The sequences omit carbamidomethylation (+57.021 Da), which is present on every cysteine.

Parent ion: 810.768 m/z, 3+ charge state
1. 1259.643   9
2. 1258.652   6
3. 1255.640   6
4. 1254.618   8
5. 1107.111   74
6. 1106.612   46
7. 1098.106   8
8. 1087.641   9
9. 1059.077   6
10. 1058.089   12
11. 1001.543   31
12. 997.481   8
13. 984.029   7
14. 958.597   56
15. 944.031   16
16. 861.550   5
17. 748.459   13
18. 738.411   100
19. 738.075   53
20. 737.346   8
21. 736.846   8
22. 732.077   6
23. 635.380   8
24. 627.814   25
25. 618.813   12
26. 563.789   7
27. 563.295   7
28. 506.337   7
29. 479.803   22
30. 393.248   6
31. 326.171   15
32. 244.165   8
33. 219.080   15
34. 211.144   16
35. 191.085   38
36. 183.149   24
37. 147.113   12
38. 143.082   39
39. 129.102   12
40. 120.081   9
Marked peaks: 147.113 (y1 +K) | 393.248 (y3 +FV) | 506.337 (y4 +L) | 635.380 (y5 +E) | 748.459 (y6 +I) | 861.550 (y7 +L) | 958.597 (y8 +P) | 479.803 (y8^2) | 1087.641 (y9 +E) | 944.031 (y16^2) | 1001.543 (y17^2 +N[Deamidated]) | 1058.089 (y18^2 +L) | 1106.612 (y19^2 +P) | 738.075 (y19^3) | 219.080 (b2 +SM) | 736.846 (b13^2) | 129.102 (y1-18) | 1098.106 (y19-17^2) | 191.085 (a2) | 183.149 (PL-28 internal) | 211.144 (PL internal) | 326.171 (PLN[Deamidated] internal) | 120.081 (imm(F)) | 737.346 (b13^2+i) | 738.411 (y19^3+i) | 1107.111 (y19^2+i)
Candidate sequences: {"SMPLN[Deamidated]GLKEEDKEPLIELFVK": "99%"}
Modified residues: deamidation on N5; Formula: C110H180N24O35S; Monoisotopic mass: 2429.2764 Da; Intensity explained: 80%; Order not shown by the fragments: S1-M2, G6-K12, F19-V20

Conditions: Organism: Homo sapiens. Frag. method: HCD.